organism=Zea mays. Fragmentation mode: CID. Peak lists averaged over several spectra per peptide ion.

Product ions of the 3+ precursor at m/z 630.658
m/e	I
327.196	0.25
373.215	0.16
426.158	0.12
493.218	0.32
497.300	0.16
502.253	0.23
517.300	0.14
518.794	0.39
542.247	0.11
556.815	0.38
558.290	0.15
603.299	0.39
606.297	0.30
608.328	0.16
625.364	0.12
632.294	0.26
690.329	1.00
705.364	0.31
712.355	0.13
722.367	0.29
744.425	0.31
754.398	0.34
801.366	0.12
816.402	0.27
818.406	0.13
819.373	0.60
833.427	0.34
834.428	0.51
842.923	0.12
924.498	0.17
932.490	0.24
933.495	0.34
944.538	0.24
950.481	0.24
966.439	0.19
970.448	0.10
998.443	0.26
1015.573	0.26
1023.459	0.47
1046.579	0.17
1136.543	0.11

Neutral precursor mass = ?
Applying (m/z − 1.00728) × 3 yields 1888.952 Da.

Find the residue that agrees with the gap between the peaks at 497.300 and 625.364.
It works out to 128.064, which fits glutamine (Q) (residue mass 128.059).

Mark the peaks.
690.329 (y6) | 819.373 (y7) | 1023.459 (y9) | 603.299 (y5) | 754.398 (b7) | 327.196 (IVN internal) | 502.253 (y4) | 966.439 (y8) | 924.498 (b9) | 608.328 (b6-NH3) | 497.300 (b5) | 373.215 (y3) | 801.366 (y7-H2O) | 625.364 (b6) | 1136.543 (y10)

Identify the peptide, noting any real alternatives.
VIVNAQELGFESTETPR
Reliability: 99%

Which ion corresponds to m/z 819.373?
The peak at m/z 819.373 comes from y7, that is, the last 7 residues (ESTETPR), charge 1+.